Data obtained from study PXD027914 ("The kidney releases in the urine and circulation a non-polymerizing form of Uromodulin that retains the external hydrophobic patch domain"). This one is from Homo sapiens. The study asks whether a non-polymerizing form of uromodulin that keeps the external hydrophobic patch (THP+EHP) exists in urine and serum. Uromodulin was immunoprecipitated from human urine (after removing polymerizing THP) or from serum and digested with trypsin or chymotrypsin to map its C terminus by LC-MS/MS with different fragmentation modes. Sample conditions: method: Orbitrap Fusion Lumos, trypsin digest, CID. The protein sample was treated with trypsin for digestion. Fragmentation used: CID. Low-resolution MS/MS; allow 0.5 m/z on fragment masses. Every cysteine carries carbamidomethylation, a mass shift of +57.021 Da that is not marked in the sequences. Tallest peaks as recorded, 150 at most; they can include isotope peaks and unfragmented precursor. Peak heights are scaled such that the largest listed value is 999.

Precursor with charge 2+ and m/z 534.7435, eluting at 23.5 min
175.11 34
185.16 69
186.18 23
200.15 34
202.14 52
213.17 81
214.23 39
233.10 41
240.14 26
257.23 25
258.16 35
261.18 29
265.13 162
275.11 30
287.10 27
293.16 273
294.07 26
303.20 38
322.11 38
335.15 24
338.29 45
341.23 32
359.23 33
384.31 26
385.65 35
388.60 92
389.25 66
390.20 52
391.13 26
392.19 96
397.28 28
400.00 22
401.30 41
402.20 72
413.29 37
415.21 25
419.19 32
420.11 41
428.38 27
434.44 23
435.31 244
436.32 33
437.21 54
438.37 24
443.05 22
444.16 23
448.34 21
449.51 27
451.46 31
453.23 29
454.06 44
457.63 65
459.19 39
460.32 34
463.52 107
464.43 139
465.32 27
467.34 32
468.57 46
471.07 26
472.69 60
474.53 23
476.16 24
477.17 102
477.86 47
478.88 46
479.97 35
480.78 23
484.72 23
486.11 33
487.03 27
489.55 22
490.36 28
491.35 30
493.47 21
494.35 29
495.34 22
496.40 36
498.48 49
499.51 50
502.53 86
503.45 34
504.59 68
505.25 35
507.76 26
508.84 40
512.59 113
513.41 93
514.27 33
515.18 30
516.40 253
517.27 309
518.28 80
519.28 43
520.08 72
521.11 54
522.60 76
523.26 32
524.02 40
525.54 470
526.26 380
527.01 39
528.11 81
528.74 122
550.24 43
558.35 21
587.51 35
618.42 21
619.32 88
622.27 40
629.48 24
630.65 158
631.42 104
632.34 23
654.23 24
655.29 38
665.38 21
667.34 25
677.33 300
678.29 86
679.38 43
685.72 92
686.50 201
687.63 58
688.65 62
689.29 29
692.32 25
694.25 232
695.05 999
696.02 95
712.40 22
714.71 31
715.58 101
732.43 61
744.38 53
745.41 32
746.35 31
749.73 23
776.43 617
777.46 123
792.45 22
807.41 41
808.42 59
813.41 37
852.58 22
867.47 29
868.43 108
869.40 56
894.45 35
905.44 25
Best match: YEVCDVQR
Conf.: almost certain, 99%
Modifications: only the fixed ones
Elemental formula: C44H69N13O16S
Calculated mass: 1067.4706 Da
Precursor error: +1.7 ppm
Share of listed intensity explained: 26%
Measured neutral mass: 1067.472 Da
Specificity: one end was not made by the enzyme
Stretches of unproven order: none
Marked peaks: [(175.11, "y1"), (303.20, "y2"), (402.20, "y3"), (517.27, "y4"), (677.33, "y5"), (776.43, "y6"), (905.44, "y7"), (293.16, "b2"), (392.19, "b3"), (667.34, "b5"), (894.45, "b7"), (275.11, "b2-H2O"), (265.13, "a2"), (525.54, "precursor-H2O++"), (518.28, "y4 isotope"), (678.29, "y5 isotope"), (777.46, "y6 isotope")]